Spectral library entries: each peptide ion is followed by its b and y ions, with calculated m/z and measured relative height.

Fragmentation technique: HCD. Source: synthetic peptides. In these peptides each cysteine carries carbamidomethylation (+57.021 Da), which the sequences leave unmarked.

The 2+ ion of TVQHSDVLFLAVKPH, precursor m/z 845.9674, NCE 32
156.077=27 <y(1)>
201.123=5 <b(2)>
253.130=100 <y(2)>
329.182=5 <b(3)>
381.224=19 <y(3)>
466.241=9 <b(4)>
480.293=5 <y(4)>
514.264=4 <b(9)++>
551.330=8 <y(5)>
553.273=7 <b(5)>
570.806=3 <b(10)++>
664.414=4 <y(6)>
668.300=11 <b(6)>
681.880=9 <y(12)++>
745.909=5 <y(13)++>
767.368=19 <b(7)>
795.444=1 <y(14)++>
811.482=6 <y(7)>
880.452=18 <b(8)>
924.567=5 <y(8)>
1023.635=2 <y(9)>
1027.521=19 <b(9)>
1138.662=4 <y(10)>
1140.605=12 <b(10)>
1211.642=20 <b(11)>
1225.694=9 <y(11)>
1310.710=13 <b(12)>
1362.753=5 <y(12)>
1438.805=4 <b(13)>

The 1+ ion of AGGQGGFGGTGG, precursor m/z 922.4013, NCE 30
129.066=21 <b(2)>
186.087=68 <b(3)>
234.108=45 <y(3)>
348.151=51 <y(5)>
428.189=55 <b(6)>
495.220=100 <y(6)>
552.241=100 <y(7)>
575.257=48 <b(7)>
609.263=73 <y(8)>
632.279=50 <b(8)>
689.300=40 <b(9)>
794.343=61 <y(10)>
847.369=28 <b(11)>

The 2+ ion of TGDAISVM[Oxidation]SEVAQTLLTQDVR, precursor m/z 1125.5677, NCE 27
175.119=28 <y(1)>
274.103=17 <b(3)>
274.187=32 <y(2)>
345.140=74 <b(4)>
389.214=25 <y(3)>
458.225=39 <b(5)>
517.273=36 <y(4)>
545.257=16 <b(6)>
618.321=95 <y(5)>
644.325=13 <b(7)>
731.405=65 <y(6)>
791.360=13 <b(8)>
844.489=35 <y(7)>
945.536=54 <y(8)>
953.501=6 <y(17)++>
1007.435=10 <b(10)>
1073.595=49 <y(9)>
1106.503=25 <b(11)>
1144.632=100 <y(10)>
1177.541=9 <b(12)>
1243.700=45 <y(11)>
1305.599=9 <b(13)>
1372.743=20 <y(12)>
1406.647=6 <b(14)>
1459.775=45 <y(13)>
1519.731=5 <b(15)>
1606.811=56 <y(14)>
1632.815=8 <b(16)>
1705.879=20 <y(15)>
1792.911=52 <y(16)>

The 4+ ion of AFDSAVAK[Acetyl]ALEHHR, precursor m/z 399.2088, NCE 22
175.119=3 <y(1)>
219.113=5 <b(2)>
225.122=2 <y(3)++>
311.507=3 <y(7)+++>
312.178=4 <y(2)>
334.140=4 <b(3)>
335.186=13 <y(8)+++>
346.185=4 <y(5)++>
368.209=8 <y(9)+++>
381.704=17 <y(6)++>
421.172=4 <b(4)>
449.237=4 <y(3)>
466.757=30 <y(7)++>
492.209=14 <b(5)>
502.275=100 <y(8)++>
508.264=1 <y(13)+++>
551.809=24 <y(9)++>
578.279=4 <y(4)>
587.328=12 <y(10)++>
591.277=4 <b(6)>
630.844=7 <y(11)++>
662.314=1 <b(7)>
688.357=3 <y(12)++>
691.363=4 <y(5)>
762.401=8 <y(6)>

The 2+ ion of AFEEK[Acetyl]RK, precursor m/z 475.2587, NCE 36
147.113=43 <y(1)>
219.113=13 <b(2)>
301.685=6 <y(4)++>
303.214=2 <y(2)>
348.155=11 <b(3)>
473.319=39 <y(3)>
602.362=100 <y(4)>

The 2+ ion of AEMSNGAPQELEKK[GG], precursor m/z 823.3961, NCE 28
201.087=13 <b(2)>
332.127=5 <b(3)>
389.251=10 <y(2)>
419.159=2 <b(4)>
493.269=6 <y(7)++>
518.293=6 <y(3)>
590.224=2 <b(6)>
614.320=2 <y(10)++>
631.377=6 <y(4)>
657.836=5 <y(11)++>
661.261=6 <b(7)>
723.356=7 <y(12)++>
760.420=6 <y(5)>
985.531=100 <y(7)>
1056.568=9 <y(8)>
1113.590=20 <y(9)>
1227.633=11 <y(10)>
1314.665=12 <y(11)>

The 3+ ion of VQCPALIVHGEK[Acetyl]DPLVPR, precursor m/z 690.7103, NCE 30
175.119=2 <y(1)>
228.134=57 <b(2)>
272.172=17 <y(2)>
291.192=2 <y(5)++>
371.240=3 <y(3)>
388.165=21 <b(3)>
581.377=74 <y(5)>
595.320=15 <y(10)++>
644.854=9 <y(11)++>
669.339=3 <b(6)>
696.404=5 <y(6)>
701.396=11 <y(12)++>
757.938=10 <y(13)++>
793.457=9 <y(14)++>
841.983=100 <y(15)++>
866.509=5 <y(7)>
921.998=84 <y(16)++>
995.552=4 <y(8)>
1052.573=26 <y(9)>
1189.632=29 <y(10)>
1288.701=16 <y(11)>
1401.785=5 <y(12)>

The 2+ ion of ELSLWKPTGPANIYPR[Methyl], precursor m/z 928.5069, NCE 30
189.135=2 <y(1)>
243.134=2 <b(2)>
286.187=2 <y(2)>
330.166=7 <b(3)>
443.250=7 <b(4)>
449.251=1 <y(3)>
550.298=4 <y(10)++>
614.346=15 <y(11)++>
629.329=7 <b(5)>
707.385=2 <y(12)++>
807.444=2 <y(14)++>
844.468=1 <y(7)>
901.489=5 <y(8)>
1002.537=4 <y(9)>
1099.589=100 <y(10)>
1227.684=16 <y(11)>
1413.764=7 <y(12)>

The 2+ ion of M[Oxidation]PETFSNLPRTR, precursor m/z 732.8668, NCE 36
175.119=46 <y(1)>
245.095=24 <b(2)>
276.167=15 <y(2)>
374.138=13 <b(3)>
495.778=7 <y(8)++>
529.320=37 <y(4)>
546.301=66 <y(9)++>
610.823=7 <y(10)++>
642.405=5 <y(5)>
659.349=100 <y(11)++>
756.448=8 <y(6)>
843.480=33 <y(7)>
990.548=23 <y(8)>
1091.596=21 <y(9)>
1220.638=16 <y(10)>

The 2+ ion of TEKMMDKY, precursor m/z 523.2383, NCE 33
182.081=100 <y(1)>
231.098=41 <b(2)>
310.176=30 <y(2)>
359.193=9 <b(3)>
408.193=26 <y(6)++>
425.203=22 <y(3)>
472.714=10 <y(7)++>
490.233=30 <b(4)>
556.244=25 <y(4)>
621.273=11 <b(5)>
687.284=49 <y(5)>
815.379=62 <y(6)>
944.422=9 <y(7)>

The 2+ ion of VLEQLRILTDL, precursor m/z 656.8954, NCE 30
132.102=20 <y(1)>
213.160=76 <b(2)>
247.129=51 <y(2)>
342.202=14 <b(3)>
348.177=28 <y(3)>
370.227=9 <b(6)++>
426.769=6 <b(7)++>
461.261=4 <y(4)>
470.261=9 <b(4)>
591.348=5 <b(10)++>
730.446=31 <y(6)>
739.446=26 <b(6)>
843.530=26 <y(7)>
852.530=28 <b(7)>
965.614=57 <b(8)>
971.588=39 <y(8)>
1066.662=26 <b(9)>
1100.631=100 <y(9)>
1181.689=18 <b(10)>
1213.715=14 <y(10)>

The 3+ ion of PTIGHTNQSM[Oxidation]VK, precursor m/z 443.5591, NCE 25
147.113=7 <y(1)>
199.108=16 <b(2)>
246.181=3 <y(2)>
253.640=9 <b(5)++>
304.164=7 <b(6)++>
361.185=5 <b(7)++>
361.679=2 <y(6)++>
393.217=1 <y(3)>
412.203=6 <y(7)++>
425.214=3 <b(8)++>
468.730=3 <b(9)++>
480.249=9 <y(4)>
480.732=12 <y(8)++>
506.272=9 <b(5)>
509.243=30 <y(9)++>
542.248=4 <b(10)++>
565.785=52 <y(10)++>
591.782=1 <b(11)++>
608.307=16 <y(5)>
616.309=100 <y(11)++>
722.350=12 <y(6)>
823.398=11 <y(7)>
1017.478=4 <y(9)>

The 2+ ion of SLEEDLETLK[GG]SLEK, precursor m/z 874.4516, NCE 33
147.113=16 <y(1)>
201.123=85 <b(2)>
276.155=17 <y(2)>
330.166=35 <b(3)>
389.239=11 <y(3)>
459.209=17 <b(4)>
476.271=58 <y(4)>
574.235=23 <b(5)>
687.320=9 <b(6)>
709.872=2 <y(11)++>
718.409=69 <y(5)>
774.394=9 <y(12)++>
816.362=4 <b(7)>
831.493=43 <y(6)>
917.410=4 <b(8)>
932.541=90 <y(7)>
1030.494=3 <b(9)>
1061.584=100 <y(8)>
1174.668=46 <y(9)>
1272.632=7 <b(10)>
1289.695=52 <y(10)>
1418.737=36 <y(11)>
1547.780=24 <y(12)>

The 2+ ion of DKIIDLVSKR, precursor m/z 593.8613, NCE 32
175.119=17 <y(1)>
244.129=50 <b(2)>
303.214=2 <y(2)>
357.213=46 <b(3)>
390.246=11 <y(3)>
415.758=3 <y(7)++>
470.297=11 <b(4)>
472.300=12 <y(8)++>
489.314=12 <y(4)>
536.348=17 <y(9)++>
602.398=33 <y(5)>
698.408=2 <b(6)>
717.425=56 <y(6)>
797.477=1 <b(7)>
830.509=100 <y(7)>
943.594=50 <y(8)>